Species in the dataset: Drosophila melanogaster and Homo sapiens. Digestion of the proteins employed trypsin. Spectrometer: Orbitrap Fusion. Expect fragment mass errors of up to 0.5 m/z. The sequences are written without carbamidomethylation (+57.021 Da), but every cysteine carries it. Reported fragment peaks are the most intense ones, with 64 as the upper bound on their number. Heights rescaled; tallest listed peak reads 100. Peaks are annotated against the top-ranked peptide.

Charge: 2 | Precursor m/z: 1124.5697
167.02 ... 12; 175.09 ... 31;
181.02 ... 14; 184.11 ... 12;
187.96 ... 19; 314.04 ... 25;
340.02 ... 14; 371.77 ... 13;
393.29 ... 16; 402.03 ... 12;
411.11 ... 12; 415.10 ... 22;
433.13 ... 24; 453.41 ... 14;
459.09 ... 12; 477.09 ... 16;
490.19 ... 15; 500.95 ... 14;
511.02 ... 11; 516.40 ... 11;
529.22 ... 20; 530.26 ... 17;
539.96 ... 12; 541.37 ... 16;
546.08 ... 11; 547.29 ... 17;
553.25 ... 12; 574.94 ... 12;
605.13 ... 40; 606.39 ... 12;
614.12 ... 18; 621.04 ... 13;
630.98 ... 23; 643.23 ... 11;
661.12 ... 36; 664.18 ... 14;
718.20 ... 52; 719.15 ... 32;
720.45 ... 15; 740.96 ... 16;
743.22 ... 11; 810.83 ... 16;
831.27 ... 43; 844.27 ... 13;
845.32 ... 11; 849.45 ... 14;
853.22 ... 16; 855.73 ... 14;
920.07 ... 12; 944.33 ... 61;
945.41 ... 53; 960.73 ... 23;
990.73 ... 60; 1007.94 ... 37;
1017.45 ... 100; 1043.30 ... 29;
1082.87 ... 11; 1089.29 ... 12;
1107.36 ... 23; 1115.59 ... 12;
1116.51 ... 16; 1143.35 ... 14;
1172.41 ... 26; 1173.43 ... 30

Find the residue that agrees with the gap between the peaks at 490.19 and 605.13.
Here the gap is 114.94, a match for aspartate (D) with its residue mass of 115.03.

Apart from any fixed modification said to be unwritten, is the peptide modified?
Negative.

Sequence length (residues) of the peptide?
Number of residues: 20.

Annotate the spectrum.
{"y(1)": 175.09, "a(2)": 187.96, "y(4)": 490.19, "b(5)-H2O": 529.22, "b(5)": 547.29, "y(5)": 605.13, "y(11)++": 643.23, "y(6)": 718.20, "b(7)-H2O": 743.22, "y(7)": 831.27, "y(8)": 944.33, "y(18)++": 1017.45, "y(9)": 1043.30, "p-H2O++": 1115.59, "y(10)": 1172.41}

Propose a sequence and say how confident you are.
NTPSFTLDSIEVLILDEADR
Certainty: near certain, 99%

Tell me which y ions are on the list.
y1, y4, y5, y6, y7, y8, y9, y10, y11 and y18.

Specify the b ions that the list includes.
b5.

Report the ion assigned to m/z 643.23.
The peak at m/z 643.23 belongs to y(11)++, i.e. the last 11 residues (IEVLILDEADR), charge 2+.